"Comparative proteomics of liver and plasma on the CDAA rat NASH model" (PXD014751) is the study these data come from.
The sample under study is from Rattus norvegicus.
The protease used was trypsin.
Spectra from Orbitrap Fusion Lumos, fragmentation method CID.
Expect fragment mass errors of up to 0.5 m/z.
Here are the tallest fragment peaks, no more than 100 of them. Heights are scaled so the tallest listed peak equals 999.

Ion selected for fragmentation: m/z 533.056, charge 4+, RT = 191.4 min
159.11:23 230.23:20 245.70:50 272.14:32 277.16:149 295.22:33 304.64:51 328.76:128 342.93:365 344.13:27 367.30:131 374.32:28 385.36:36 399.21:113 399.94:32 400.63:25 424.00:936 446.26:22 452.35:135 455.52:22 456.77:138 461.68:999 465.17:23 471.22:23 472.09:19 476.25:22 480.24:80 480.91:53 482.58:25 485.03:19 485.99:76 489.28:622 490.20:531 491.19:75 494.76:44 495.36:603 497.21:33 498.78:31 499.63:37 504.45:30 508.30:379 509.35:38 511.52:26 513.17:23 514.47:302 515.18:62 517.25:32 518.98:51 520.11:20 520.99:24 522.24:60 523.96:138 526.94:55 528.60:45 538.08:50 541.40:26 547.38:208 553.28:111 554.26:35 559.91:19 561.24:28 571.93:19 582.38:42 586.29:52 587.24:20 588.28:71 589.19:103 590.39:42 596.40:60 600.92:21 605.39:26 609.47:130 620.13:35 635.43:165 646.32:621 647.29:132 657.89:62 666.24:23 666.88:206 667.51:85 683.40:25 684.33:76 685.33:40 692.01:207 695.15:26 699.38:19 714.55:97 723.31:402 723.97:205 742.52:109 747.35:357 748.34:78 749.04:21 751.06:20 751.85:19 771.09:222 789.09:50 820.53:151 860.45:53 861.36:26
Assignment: (+229.16)-HWMLDK(+229.16)LTGVFAPR, 99%
Modified residues: a TMT 6/10/11-plex tag on the N-terminus and a TMT 6/10/11-plex tag on K6
Elemental formula: C94[13C]8H159N23[15N]2O22S
Bonds covered: 11 of 13
Order not shown by the fragments: F11-A12, P13-R14
Interpreted peaks: 159.11 imm W, 272.14 y2, 277.16 b2(2+), 367.30 b1, 399.21 b4(2+), 456.77 b5(2+), 461.68 b7(3+), 490.20 y4, 491.19 y4 M+1, 495.36 b8(3+), 514.47 b9(3+), 547.38 b10(3+), 553.28 b2, 554.26 b2 M+1, 589.19 y5, 590.39 y5 M+1, 609.47 y9(2+), 635.43 b6(2+), 646.32 y6, 647.29 y6 M+1, 666.24 b3-H2O, 666.88 y10(2+), 684.33 b3, 685.33 b3 M+1, 692.01 b7(2+), 714.55 y11-H2O(2+), 723.31 y11(2+), 742.52 b8(2+), 747.35 y7, 748.34 y7 M+1, 771.09 b9(2+), 820.53 b10(2+), 860.45 y8, 861.36 y8 M+1